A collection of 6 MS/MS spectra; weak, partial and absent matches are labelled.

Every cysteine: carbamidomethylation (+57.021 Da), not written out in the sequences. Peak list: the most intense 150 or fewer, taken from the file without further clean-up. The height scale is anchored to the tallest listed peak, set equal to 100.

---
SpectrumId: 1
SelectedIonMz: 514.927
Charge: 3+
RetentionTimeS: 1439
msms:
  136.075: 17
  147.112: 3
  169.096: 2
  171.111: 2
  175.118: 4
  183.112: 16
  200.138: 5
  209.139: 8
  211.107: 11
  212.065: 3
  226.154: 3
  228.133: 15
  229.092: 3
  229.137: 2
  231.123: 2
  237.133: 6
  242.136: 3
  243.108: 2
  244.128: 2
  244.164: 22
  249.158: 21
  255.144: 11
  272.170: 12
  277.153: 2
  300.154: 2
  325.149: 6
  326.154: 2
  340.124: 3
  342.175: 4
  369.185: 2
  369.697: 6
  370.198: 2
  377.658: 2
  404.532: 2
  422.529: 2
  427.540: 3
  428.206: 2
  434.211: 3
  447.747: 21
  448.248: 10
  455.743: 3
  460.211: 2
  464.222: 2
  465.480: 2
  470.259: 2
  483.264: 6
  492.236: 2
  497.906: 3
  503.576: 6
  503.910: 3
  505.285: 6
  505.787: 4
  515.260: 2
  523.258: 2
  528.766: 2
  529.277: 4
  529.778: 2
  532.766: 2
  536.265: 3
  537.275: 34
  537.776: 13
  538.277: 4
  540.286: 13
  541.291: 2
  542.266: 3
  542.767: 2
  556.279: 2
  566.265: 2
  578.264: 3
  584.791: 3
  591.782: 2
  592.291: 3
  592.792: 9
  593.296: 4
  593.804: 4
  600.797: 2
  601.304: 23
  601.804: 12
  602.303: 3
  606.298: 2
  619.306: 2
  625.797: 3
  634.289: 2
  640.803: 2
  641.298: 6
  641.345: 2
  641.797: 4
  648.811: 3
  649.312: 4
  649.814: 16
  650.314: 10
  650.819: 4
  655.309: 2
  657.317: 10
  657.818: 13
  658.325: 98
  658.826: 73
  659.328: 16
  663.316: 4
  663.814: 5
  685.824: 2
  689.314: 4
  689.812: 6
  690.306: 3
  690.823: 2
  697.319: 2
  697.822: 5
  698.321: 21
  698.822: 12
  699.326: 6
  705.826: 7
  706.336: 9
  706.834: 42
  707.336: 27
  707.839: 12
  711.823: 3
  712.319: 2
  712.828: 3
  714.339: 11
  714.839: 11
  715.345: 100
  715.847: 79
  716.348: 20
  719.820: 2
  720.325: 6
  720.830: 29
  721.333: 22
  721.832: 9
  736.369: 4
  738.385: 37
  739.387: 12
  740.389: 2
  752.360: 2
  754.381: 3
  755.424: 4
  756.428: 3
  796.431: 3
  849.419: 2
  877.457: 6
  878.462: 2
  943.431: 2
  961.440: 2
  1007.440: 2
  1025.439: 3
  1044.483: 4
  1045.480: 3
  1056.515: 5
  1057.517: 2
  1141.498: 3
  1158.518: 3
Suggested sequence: LNNQYRP[Oxidation]TGPNPR 70%
Matched peaks: y(12)^2+ (715.35) | y(11)^2+ (658.33) | y(12)^2+ isotope (715.85) | y(11)^2+ isotope (658.83) | y(12)-NH3^2+ (706.83) | y(9)^2+ (537.28) | y(12)-NH3^2+ isotope (707.34) | y(10)^2+ (601.30) | y(12)^2+ 2nd isotope (716.35) | immonium Y (136.08) | y(11)^2+ 2nd isotope (659.33) | y(11)-NH3^2+ (649.81) | b(2) (228.13) | y(5) (540.29) | y(9)^2+ isotope (537.78) | y(12)-NH3^2+ 2nd isotope (707.84) | y(10)^2+ isotope (601.80) | y(2) (272.17) | b(2)-NH3 (211.11) | y(2)-NH3 (255.14) | y(11)-NH3^2+ isotope (650.31) | y(12)-H2O^2+ (706.34) | y(10)-NH3^2+ (592.79) | y(4) (483.26) | b(3)-NH3 (325.15) | y(9)-NH3 (1056.52) | a(2) (200.14) | y(7)-H2O (736.37) | y(11)-NH3^2+ 2nd isotope (650.82) | y(9)^2+ 2nd isotope (538.28) | y(10)-NH3^2+ isotope (593.30) | y(1) (175.12) | b(3) (342.18) | y(10)^2+ 2nd isotope (602.30) | int(NN) (229.09) | y(8)^2+ (455.74) | y(4)^2+ (242.14) | y(7) (754.38) | int(NQ) (243.11) | y(5) isotope (541.29) | y(3)-NH3 (369.19) | y(9)-NH3 isotope (1057.52) | y(5)-NH3 (523.26) | y(9)-NH3^2+ (528.77) | b(3)-NH3 isotope (326.15) | b(2) isotope (229.14)

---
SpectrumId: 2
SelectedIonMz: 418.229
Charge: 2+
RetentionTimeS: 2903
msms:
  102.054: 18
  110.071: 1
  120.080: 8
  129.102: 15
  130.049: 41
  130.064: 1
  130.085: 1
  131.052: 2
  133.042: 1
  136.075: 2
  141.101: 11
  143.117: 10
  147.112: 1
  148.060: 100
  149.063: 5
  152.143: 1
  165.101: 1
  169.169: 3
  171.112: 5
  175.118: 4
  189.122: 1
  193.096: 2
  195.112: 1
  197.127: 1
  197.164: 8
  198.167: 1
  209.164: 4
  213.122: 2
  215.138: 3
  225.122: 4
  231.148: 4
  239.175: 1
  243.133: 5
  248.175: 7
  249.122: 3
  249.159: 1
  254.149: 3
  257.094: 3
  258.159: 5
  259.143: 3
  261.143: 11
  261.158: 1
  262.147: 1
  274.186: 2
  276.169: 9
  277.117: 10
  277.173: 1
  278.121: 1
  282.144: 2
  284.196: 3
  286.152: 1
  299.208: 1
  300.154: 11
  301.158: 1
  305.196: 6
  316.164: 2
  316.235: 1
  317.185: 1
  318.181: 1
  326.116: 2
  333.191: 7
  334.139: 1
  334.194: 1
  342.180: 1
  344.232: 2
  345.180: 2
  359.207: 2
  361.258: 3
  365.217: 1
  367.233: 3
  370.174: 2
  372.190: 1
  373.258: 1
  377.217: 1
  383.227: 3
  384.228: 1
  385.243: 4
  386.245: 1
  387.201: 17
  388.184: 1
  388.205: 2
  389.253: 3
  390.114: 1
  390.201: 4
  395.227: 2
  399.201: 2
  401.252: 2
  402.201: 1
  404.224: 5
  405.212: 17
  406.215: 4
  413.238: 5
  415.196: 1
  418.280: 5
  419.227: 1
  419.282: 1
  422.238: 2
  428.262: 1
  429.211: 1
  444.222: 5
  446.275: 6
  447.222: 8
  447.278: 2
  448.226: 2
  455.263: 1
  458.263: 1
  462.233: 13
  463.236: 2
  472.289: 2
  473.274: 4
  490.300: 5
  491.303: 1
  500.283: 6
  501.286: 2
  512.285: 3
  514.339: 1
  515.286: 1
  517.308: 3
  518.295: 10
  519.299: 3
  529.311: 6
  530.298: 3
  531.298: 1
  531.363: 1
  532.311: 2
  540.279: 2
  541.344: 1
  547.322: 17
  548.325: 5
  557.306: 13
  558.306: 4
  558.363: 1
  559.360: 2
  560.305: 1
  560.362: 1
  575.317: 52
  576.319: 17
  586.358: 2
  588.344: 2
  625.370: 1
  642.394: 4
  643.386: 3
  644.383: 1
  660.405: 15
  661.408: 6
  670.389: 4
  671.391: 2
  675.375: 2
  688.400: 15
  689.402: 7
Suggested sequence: KFELGLE 95%
Matched peaks: y(1) (148.06) | b(5) (575.32) | y(1)-H2O (130.05) | immonium E (102.05) | a(5) (547.32) | b(3)-H2O (387.20) | b(3) (405.21) | b(5) isotope (576.32) | b(6) (688.40) | a(6) (660.41) | b(5)-H2O (557.31) | y(2) (261.14) | y(3)-H2O (300.15) | int(FE) (277.12) | b(4) (518.30) | int(LG-CO) (143.12) | b(2) (276.17) | int(FELG) (447.22) | immonium F (120.08) | a(2) (248.18) | b(6) isotope (689.40) | a(6) isotope (661.41) | b(4)-H2O (500.28) | y(4)-H2O (413.24) | a(4) (490.30) | a(5) isotope (548.33) | b(2)-H2O (258.16) | y(1) isotope (149.06) | int(LG) (171.11) | y(2)-H2O (243.13) | int(FEL) (390.20) | b(5)-H2O isotope (558.31) | b(6)-H2O (670.39) | b(3) isotope (406.22) | int(FE-CO) (249.12) | b(2)-NH3 (259.14) | int(LGL) (284.20) | b(4) isotope (519.30) | b(3)-H2O isotope (388.21) | y(1)-H2O isotope (131.05) | int(FELG) isotope (448.23) | b(6)-H2O isotope (671.39) | b(4)-H2O isotope (501.29) | int(FE) isotope (278.12) | a(3) (377.22) | y(3)-H2O isotope (301.16) | int(FEL-H2O) (372.19) | a(4) isotope (491.30) | b(2) isotope (277.17) | b(3)-NH3 (388.18) | y(2) isotope (262.15)

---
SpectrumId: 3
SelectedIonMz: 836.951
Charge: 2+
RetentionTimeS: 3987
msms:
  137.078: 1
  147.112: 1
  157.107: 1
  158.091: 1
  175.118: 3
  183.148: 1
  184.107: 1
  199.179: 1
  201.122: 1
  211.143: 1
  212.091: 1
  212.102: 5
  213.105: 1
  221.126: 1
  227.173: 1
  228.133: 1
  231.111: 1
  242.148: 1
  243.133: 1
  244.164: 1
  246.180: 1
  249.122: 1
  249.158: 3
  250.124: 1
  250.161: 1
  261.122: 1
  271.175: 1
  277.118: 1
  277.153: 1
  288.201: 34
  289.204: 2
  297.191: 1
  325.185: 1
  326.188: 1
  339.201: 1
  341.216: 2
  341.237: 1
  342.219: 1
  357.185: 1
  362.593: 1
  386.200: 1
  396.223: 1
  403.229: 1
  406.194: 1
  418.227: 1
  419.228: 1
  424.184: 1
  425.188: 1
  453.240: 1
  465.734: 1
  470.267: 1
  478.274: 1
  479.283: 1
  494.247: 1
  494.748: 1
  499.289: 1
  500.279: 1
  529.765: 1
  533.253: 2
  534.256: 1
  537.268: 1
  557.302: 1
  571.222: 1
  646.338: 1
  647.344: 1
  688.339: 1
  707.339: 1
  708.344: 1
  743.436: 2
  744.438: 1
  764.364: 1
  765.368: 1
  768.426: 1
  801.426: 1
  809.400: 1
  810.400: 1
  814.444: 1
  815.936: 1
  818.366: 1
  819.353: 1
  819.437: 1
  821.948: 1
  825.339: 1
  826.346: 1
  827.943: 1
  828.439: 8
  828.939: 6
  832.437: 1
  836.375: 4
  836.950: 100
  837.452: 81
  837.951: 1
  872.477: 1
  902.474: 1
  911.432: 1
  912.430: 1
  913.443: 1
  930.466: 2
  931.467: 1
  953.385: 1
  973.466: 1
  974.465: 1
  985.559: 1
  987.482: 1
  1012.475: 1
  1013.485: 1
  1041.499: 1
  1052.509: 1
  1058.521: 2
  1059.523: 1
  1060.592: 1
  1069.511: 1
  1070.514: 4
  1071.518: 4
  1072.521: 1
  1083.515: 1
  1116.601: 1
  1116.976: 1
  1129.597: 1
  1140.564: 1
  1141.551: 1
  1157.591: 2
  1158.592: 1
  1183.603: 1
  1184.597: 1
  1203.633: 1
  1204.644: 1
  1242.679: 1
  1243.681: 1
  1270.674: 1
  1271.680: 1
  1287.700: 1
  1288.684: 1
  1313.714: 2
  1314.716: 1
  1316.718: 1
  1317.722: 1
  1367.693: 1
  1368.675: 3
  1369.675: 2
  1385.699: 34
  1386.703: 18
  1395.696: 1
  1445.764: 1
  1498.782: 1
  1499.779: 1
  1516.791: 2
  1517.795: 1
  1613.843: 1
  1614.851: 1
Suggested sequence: RAEISMLEGAVLDIR 99%
Matched peaks: parent^2+ (836.95) | parent^2+ isotope (837.45) | b(13) (1385.70) | y(2) (288.20) | b(13) isotope (1386.70) | parent-NH3^2+ (828.44) | parent-NH3^2+ isotope (828.94) | y(1) (175.12) | b(13)-NH3 (1368.68) | b(8) (930.47) | int(GAVL) (341.22) | y(2) isotope (289.20) | b(13)-NH3 isotope (1369.68) | y(7) (743.44) | b(10) (1058.52) | y(14) (1516.79) | b(11) (1157.59) | y(11) (1203.63) | y(12) (1316.72) | y(14) isotope (1517.80) | b(14) (1498.78) | y(2)-NH3 (271.18) | b(12) (1270.67) | parent-H2O^2+ (827.94) | b(9)^2+ (494.25) | b(8) isotope (931.47) | b(3) (357.19) | b(14) isotope (1499.78) | y(9) (985.56) | b(10) isotope (1059.52) | b(11)-NH3 (1140.56) | b(11) isotope (1158.59) | b(12) isotope (1271.68) | b(6) (688.34) | a(11) (1129.60) | y(13) (1445.76) | b(4) (470.27) | parent^2+ 2nd isotope (837.95) | int(EI) (243.13) | b(10)^2+ (529.77) | y(10) (1116.60) | b(7) (801.43) | y(12) isotope (1317.72) | y(7) isotope (744.44) | y(1)-NH3 (158.09) | a(8) (902.47) | y(4)-NH3 (499.29) | b(8)^2+ (465.73) | y(3) (403.23) | a(12) (1242.68) | y(8) (872.48) | int(IS) (201.12) | b(9) (987.48) | int(GAVL) isotope (342.22) | b(8)-NH3 (913.44) | y(11) isotope (1204.64) | b(9)^2+ isotope (494.75) | y(1)-H2O (157.11) | a(12) isotope (1243.68) | b(13)-H2O (1367.69) | y(3)-NH3 (386.20) | b(5) (557.30) | b(4)-NH3 (453.24) | b(10)-NH3 (1041.50) | int(GAV) (228.13)

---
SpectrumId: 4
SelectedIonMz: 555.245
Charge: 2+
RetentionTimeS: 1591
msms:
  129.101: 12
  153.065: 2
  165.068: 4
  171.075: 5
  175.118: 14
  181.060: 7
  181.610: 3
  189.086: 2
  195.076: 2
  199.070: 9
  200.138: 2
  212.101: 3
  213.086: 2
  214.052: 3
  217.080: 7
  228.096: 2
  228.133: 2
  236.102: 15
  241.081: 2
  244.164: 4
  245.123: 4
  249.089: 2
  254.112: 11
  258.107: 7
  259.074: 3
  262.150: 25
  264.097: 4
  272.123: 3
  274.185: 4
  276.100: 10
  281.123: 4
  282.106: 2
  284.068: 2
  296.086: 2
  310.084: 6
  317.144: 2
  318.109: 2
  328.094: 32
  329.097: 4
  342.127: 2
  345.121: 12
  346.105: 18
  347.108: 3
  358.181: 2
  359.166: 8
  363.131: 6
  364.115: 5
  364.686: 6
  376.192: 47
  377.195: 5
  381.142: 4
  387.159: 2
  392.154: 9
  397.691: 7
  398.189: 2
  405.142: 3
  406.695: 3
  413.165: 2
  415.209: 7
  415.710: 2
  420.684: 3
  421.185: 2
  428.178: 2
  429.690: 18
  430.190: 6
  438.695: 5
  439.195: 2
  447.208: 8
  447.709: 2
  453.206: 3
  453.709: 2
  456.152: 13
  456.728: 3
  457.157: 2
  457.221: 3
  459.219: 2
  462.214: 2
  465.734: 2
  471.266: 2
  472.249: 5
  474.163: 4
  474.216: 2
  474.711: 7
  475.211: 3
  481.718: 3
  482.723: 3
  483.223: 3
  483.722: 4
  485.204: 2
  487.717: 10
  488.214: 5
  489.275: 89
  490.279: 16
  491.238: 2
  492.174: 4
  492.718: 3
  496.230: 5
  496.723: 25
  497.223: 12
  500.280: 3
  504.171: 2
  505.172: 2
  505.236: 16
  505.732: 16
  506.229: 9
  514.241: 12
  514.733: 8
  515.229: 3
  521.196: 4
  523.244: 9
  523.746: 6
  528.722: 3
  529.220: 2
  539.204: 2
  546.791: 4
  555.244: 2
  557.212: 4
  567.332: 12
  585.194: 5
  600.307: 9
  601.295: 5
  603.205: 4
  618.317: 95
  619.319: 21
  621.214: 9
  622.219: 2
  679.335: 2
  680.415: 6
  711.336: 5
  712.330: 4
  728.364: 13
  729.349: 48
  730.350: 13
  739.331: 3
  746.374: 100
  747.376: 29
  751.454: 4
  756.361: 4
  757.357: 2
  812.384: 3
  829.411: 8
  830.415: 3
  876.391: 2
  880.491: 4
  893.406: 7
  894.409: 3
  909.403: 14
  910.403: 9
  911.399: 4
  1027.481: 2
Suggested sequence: [Formyl]-STM[Oxidation]QELNSR 80%
Matched peaks: y(6) (746.37) | y(5) (618.32) | y(4) (489.28) | y(6)-NH3 (729.35) | y(3) (376.19) | y(6) isotope (747.38) | y(2) (262.15) | y(5) isotope (619.32) | b(3)-H2O (346.11) | y(4) isotope (490.28) | y(1) (175.12) | y(6)-NH3 isotope (730.35) | y(6)-H2O (728.36) | int(M[Oxidation]Q) (276.10) | b(2)-H2O (199.07) | parent-CH4SO^2+ (523.24) | y(5)-H2O (600.31) | b(5) (621.21) | y(3)-NH3 (359.17) | y(7)-CH4SO (829.41) | y(7)^2+ (447.21) | int(QE) (258.11) | y(7) (893.41) | y(7)-CH4SO^2+ (415.21) | b(2) (217.08) | parent-CH4SO^2+ isotope (523.75) | y(6)-H2O^2+ (364.69) | y(5)-NH3 (601.30) | b(3) (364.12) | y(4)-NH3 (472.25) | y(7)-NH3^2+ (438.70) | y(3) isotope (377.20) | b(4)-H2O (474.16) | y(2)-NH3 (245.12) | b(4) (492.17) | b(5)-H2O (603.21) | b(5)-CH4SO (557.21) | int(M[Oxidation]QE) (405.14) | y(7) isotope (894.41) | y(7)-CH4SO isotope (830.42) | b(3)-H2O isotope (347.11) | b(4)-CH4SO (428.18) | a(2) (189.09) | parent^2+ (555.24) | y(7)-CH4SO^2+ isotope (415.71) | int(LN-CO) (200.14) | int(TM[Oxidation]) (249.09) | int(LN) (228.13) | b(5) isotope (622.22) | y(7)^2+ isotope (447.71) | y(4)-H2O (471.27) | y(3)-H2O (358.18) | y(7)-NH3^2+ isotope (439.20)

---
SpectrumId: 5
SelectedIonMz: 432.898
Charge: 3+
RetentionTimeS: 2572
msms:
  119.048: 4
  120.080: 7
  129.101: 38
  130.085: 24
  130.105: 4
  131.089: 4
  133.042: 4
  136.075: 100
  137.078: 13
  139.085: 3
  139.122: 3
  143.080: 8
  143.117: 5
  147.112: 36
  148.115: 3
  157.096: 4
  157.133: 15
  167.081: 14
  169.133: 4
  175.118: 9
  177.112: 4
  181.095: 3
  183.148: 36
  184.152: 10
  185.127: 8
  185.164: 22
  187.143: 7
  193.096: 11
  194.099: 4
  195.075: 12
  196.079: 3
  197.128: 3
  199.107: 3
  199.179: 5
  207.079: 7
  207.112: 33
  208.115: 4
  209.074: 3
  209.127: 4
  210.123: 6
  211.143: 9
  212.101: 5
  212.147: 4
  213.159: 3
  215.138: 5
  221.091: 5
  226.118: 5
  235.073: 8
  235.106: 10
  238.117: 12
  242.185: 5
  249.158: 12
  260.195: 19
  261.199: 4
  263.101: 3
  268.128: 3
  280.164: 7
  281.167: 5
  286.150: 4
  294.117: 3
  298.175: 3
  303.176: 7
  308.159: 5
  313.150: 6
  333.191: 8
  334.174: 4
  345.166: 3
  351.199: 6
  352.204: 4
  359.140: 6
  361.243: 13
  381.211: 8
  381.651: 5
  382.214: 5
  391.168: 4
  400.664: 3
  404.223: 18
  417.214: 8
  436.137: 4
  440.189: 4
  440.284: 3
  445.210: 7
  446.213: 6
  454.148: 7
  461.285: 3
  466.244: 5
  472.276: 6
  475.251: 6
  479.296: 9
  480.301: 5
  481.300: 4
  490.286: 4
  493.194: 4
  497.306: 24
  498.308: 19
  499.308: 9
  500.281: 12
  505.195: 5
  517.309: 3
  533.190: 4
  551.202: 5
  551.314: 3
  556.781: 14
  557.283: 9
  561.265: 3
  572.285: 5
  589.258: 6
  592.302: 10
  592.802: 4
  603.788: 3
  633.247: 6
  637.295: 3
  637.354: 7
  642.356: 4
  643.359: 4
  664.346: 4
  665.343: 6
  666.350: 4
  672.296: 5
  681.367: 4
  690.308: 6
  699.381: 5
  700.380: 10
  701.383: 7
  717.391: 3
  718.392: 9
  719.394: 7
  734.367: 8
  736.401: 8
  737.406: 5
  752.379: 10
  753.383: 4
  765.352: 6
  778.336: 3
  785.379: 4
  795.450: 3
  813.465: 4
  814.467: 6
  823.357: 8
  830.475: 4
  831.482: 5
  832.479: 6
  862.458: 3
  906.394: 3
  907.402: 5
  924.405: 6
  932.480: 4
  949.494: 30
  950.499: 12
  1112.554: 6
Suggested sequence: IAYS[Dehydrated]KDFETLK 75% or IAYSKD[Dehydrated]FETLK 10%
Matched peaks (best match): immonium Y (136.08) | y(1)-H2O (129.10) | y(1) (147.11) | y(8) (949.49) | y(1)-NH3 (130.09) | y(2) (260.20) | a(2) (157.13) | y(9)^2+ (556.78) | immonium Y isotope (137.08) | y(3) (361.24) | y(8) isotope (950.50) | y(6) (752.38) | y(10)^2+ (592.30) | y(9)^2+ isotope (557.28) | b(4) (417.21) | y(6)-H2O (734.37) | b(2) (185.13) | y(5) (637.35) | immonium F (120.08) | y(4)-H2O (472.28) | y(8)^2+ (475.25) | int(S[Dehydrated]KD) (313.15) | y(9) (1112.55) | y(2)-H2O (242.19) | y(8)-H2O^2+ (466.24) | y(1)-H2O isotope (130.11) | y(10)^2+ isotope (592.80) | y(6) isotope (753.38) | int(DFET) (493.19) | y(2) isotope (261.20) | y(1)-NH3 isotope (131.09) | y(4) (490.29) | y(1) isotope (148.12) | y(7)-H2O (862.46)

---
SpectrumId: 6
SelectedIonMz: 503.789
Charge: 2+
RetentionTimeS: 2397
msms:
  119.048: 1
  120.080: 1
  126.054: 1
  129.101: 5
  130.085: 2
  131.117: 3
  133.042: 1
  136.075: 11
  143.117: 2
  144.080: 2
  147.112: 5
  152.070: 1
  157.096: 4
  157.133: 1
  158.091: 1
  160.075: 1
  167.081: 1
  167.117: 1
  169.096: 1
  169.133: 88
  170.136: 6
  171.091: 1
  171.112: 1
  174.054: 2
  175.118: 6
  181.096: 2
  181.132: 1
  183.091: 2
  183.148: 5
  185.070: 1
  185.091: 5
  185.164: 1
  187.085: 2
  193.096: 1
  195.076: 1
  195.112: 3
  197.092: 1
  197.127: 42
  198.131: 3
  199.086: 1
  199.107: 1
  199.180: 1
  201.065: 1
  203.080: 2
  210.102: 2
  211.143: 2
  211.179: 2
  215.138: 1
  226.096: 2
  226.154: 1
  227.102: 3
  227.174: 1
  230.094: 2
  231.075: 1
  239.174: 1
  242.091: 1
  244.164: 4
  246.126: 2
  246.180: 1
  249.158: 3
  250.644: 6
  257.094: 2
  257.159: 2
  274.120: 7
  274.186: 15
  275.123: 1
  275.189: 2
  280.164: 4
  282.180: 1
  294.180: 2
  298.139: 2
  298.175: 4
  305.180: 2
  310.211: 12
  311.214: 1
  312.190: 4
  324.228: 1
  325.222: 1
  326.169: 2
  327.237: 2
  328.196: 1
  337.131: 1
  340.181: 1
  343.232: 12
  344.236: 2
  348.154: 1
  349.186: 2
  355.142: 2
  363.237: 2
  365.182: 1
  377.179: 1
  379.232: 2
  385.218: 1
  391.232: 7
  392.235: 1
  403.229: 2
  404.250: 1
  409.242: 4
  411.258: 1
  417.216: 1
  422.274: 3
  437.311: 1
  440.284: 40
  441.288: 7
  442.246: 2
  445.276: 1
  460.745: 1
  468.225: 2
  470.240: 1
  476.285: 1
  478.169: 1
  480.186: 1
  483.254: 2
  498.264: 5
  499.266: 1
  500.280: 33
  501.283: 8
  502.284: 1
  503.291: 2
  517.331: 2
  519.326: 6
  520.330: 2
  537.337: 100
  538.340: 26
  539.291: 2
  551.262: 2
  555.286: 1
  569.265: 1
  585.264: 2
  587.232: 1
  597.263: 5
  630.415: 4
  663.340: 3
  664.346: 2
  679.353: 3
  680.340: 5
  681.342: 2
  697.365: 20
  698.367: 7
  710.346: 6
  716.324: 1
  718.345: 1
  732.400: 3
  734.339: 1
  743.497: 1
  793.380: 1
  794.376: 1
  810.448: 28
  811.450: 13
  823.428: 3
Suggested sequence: [Delta:H(2)C(2)]-AVLCPPPVK 90%
Matched peaks: y(5) (537.34) | a(2) (169.13) | b(2) (197.13) | y(4) (440.28) | y(7) (810.45) | y(5) isotope (538.34) | y(6) (697.37) | y(7) isotope (811.45) | b(3) (310.21) | y(3) (343.23) | int(PPPV) (391.23) | y(6) isotope (698.37) | y(4) isotope (441.29) | int(LC) (274.12) | a(2) isotope (170.14) | y(1)-H2O (129.10) | y(6)-NH3 (680.34) | y(1) (147.11) | int(PP) (195.11) | y(4)-H2O (422.27) | b(2) isotope (198.13) | int(LC-CO) (246.13) | int(PPV) (294.18) | int(CPP) (355.14) | int(LCPP) (468.23) | y(6)-NH3 isotope (681.34) | y(3) isotope (344.24) | a(4) (442.25) | y(1)-NH3 (130.09) | y(6)^2+ (349.19) | y(2) (246.18) | b(4) (470.24) | b(3) isotope (311.21) | immonium C(cam) (133.04) | int(PPPV) isotope (392.24) | y(3)-H2O (325.22) | int(LC) isotope (275.12) | int(PP-CO) (167.12)

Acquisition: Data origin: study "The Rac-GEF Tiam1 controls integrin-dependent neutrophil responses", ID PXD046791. The sample originates from Mus musculus. The study asks how the Rac-GEF Tiam1 controls neutrophil adhesion, migration and effector responses. Proteins binding nucleotide-free GST-Rac1-G15A were pulled down from fMLP-stimulated wild type and Tiam1 knockout mouse neutrophils and identified by mass spectrometry. Protease used: trypsin. Acquisition details: instrument Orbitrap Fusion Lumos, fragmentation HCD.